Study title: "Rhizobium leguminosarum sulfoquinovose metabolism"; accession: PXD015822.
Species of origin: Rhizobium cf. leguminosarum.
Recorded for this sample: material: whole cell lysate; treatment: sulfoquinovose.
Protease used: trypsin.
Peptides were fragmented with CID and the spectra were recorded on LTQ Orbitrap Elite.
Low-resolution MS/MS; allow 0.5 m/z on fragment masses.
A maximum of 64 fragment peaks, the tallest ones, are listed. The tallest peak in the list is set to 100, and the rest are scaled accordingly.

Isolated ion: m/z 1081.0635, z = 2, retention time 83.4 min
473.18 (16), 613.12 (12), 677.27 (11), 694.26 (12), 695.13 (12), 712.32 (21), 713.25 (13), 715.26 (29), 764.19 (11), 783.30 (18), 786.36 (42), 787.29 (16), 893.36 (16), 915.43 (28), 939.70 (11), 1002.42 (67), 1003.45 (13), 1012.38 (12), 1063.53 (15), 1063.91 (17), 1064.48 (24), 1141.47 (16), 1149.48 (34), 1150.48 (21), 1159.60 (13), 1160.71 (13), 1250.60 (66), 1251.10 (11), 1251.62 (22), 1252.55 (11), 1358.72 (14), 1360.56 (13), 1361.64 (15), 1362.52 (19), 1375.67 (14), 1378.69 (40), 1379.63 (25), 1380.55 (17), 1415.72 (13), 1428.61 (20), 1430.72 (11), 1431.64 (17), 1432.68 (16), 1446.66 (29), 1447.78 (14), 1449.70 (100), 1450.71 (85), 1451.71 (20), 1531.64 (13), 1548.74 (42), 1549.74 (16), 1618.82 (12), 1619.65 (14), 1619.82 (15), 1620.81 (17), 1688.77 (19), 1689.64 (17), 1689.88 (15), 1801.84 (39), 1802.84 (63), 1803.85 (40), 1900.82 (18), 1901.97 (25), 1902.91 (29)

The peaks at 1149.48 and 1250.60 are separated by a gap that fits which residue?
The match is threonine (T): gap 101.12, residue mass 101.05.

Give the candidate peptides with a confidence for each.
LASQAAAVAQTFSEAGNAIVNK
Chance of being right: 0.99

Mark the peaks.
1449.70: y14, 1450.71: y14 isotope, 1002.42: y10, 1250.60: y12, 1548.74: y15, 786.36: y8, 1378.69: y13, 1801.84: b19, 1149.48: y11, 715.26: y7, 1446.66: b15, 915.43: y9, 1901.97: b20 isotope, 1379.63: y13 isotope, 712.32: b8, 1150.48: y11 isotope, 1428.61: b15-H2O, 1688.77: b18, 1900.82: b20, 783.30: b9, 1689.64: b18 isotope, 1620.81: y16 isotope, 1431.64: y14-H2O, 787.29: y8 isotope, 1549.74: y15 isotope, 473.18: y4, 893.36: b10-H2O, 1141.47: b12-H2O, 1361.64: y13-NH3, 1619.82: y16, 1447.78: b15 isotope, 1375.67: b14, 1159.60: b12, 1003.45: y10 isotope, 694.26: b8-H2O, 1012.38: b11

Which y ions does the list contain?
y4, y7, y8, y9, y10, y11, y12, y13, y14, y15 and y16.

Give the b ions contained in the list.
b8, b9, b11, b12, b14, b15, b18, b19 and b20.

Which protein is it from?
Apolipoprotein A1/A4/E domain-containing protein (A4A59_27465, A0A154IEI9, Rhizobium leguminosarum), residues 1597 to 1618 (not unique: other genes encoding it, 22).